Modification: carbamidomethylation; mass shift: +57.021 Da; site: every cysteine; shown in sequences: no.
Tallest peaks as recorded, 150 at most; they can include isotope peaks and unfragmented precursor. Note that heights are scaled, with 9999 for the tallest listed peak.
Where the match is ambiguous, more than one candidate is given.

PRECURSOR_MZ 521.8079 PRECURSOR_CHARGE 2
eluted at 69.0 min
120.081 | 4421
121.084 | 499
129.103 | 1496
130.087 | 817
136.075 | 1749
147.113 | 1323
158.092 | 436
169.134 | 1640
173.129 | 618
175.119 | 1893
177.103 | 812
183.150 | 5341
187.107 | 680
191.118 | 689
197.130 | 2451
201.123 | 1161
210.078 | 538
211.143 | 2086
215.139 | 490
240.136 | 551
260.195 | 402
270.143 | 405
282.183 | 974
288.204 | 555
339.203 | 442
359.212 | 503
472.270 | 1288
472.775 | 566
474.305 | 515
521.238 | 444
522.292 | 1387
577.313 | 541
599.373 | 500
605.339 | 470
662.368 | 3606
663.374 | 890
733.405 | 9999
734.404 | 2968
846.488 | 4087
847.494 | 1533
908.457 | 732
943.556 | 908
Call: VPIAGMVVTR
Posterior probability: 0.99
Other candidates: nothing close
PTMs: none | Elemental formula: C46H83N13O12S | Monoisotopic mass: 1041.6005 Da | Explained intensity: 69% | Backbone bonds with an ion: 7 of 9 | Residues the ladder does not order: V7-T9
Annotation:
mz,ion
158.09,y1-NH3
169.13,a2
173.13,int(VT-CO)
175.12,y1
183.15,int(PI-CO)
197.13,b2
201.12,int(VT)
211.14,int(PI)
282.18,int(PIA)
339.20,int(PIAG)
472.27,y9++
472.78,y9++ M+1
474.31,y4
605.34,y5
662.37,y6
663.37,y6 M+1
733.41,y7
734.40,y7 M+1
846.49,y8
847.49,y8 M+1
943.56,y9

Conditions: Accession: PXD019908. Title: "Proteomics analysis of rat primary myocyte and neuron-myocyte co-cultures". Sample organism: Rattus norvegicus. Sample details: material: neonatal cardiomyocyte and sympathetic neuron co-culture cells; treatment: co-culture with sympathetic stellate neurons. The proteins had been digested by trypsin. MS/MS acquired on Q Exactive.